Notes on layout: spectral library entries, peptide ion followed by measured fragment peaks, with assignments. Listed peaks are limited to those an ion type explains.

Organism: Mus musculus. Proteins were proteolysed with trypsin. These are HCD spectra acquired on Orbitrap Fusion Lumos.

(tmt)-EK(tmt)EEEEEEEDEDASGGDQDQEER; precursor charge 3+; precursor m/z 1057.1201
• (175.12, 195) "y1"
• (230.17, 139) "cleaved tag"
• (304.16, 211) "y2"
• (317.11, 78) "internal SGGD"
• (359.21, 117) "b1"
• (423.26, 137) "b3^2+"
• (487.78, 162) "b4^2+"
• (552.30, 349) "b5^2+"
• (561.26, 507) "y4"
• (616.82, 548) "b6^2+"
• (676.29, 80) "y5"
• (681.35, 459) "b7^2+"
• (736.86, 131) "b8-18^2+"
• (745.87, 475) "b8^2+"
• (787.32, 174) "y6-17"
• (804.35, 610) "y6"
• (810.39, 478) "b9^2+"
• (858.89, 147) "b10-18^2+"
• (867.90, 917) "b10^2+"
• (919.38, 114) "y7"
• (932.42, 263) "b11^2+"
• (974.56, 105) "b4"
• (976.40, 183) "y8"
• (980.93, 296) "b12-18^2+"
• (989.94, 1000) "b12^2+"
• (1025.46, 144) "b13^2+"
• (1033.42, 431) "y9"
• (1051.12, 446) "precursor-18^3+"
• (1103.60, 114) "b5"
• (1120.45, 663) "y10"
• (1191.49, 730) "y11"
• (1232.64, 144) "b6"
• (1247.54, 90) "b18^2+"
• (1306.52, 393) "y12"
• (1361.68, 177) "b7"
• (1417.55, 178) "y13-18"
• (1435.55, 157) "y13"
• (1490.73, 117) "b8"
• (1550.58, 300) "y14"
• (1661.63, 81) "y15-18"
• (1679.63, 130) "y15"
• (1734.79, 85) "b10"
Assignment confidence: very strong